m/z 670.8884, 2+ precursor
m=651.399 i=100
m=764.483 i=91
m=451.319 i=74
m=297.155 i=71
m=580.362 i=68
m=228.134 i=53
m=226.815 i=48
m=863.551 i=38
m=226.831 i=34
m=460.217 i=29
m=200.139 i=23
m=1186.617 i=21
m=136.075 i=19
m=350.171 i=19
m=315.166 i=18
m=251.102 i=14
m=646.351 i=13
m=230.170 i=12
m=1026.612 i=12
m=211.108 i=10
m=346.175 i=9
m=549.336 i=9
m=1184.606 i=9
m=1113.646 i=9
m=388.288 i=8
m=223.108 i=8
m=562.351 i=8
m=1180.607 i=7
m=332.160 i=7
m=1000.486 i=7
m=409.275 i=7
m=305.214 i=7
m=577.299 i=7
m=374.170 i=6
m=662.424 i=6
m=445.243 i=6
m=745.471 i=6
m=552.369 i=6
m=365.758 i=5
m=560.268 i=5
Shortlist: {"NLSYVLAEK[TMTpro]": "99%"}
Mods: a TMTpro tag on K9; Calculated monoisotopic mass: 1339.7672 Da; Observed mass: 1339.762 Da; Order taken from the database: N1-L2
Annotated peaks: 451.32 is y1; 580.36 is y2; 651.40 is y3; 764.48 is y4; 863.55 is y5; 1026.61 is y6; 1113.65 is y7; 228.13 is b2; 315.17 is b3; 577.30 is b5; 562.35 is y2-18; 211.11 is b2-17; 297.16 is b3-18; 460.22 is b4-18; 560.27 is b5-17; 200.14 is a2; 223.11 is SY-28 internal; 251.10 is SY internal; 332.16 is SYV-18 internal; 350.17 is SYV internal; 136.08 is immonium Y; 305.21 is whole tag

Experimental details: For digestion, trypsin was used. Run on Orbitrap Fusion Lumos.